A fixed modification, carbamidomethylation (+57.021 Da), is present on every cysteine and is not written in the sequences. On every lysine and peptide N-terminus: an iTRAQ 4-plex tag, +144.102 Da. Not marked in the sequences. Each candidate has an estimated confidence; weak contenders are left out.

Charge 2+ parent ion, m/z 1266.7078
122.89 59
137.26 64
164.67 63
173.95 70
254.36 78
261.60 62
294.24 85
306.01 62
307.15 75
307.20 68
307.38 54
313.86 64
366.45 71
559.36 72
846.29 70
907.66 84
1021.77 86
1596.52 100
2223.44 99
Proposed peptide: SIITYVVAFYHYFSKMK picked at isotope +3 (0.60)
Precursor neutral mass: 2531.401 Da (M+3 peak)
Explained peaks:
122.89 59 ?
137.26 64 ?
164.67 63 ?
173.95 70 ?
254.36 78 ?
261.60 62 ?
294.24 85 ?
306.01 62 ?
307.15 75 ?
307.20 68 ?
307.38 54 ?
313.86 64 ?
366.45 71 ?
559.36 72 b4
846.29 70 ?
907.66 84 ?
1021.77 86 ?
1596.52 100 ?
2223.44 99 ?

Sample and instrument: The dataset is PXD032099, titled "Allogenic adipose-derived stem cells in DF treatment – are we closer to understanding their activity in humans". The sample is from Homo sapiens. Conditions of this sample: material: wound scraping; clinical group: neuropathic diabetic foot ulcer. Digestion was done with trypsin. The mass spectrometer was Q Exactive. Note that fragments of known charge are reported as if singly charged.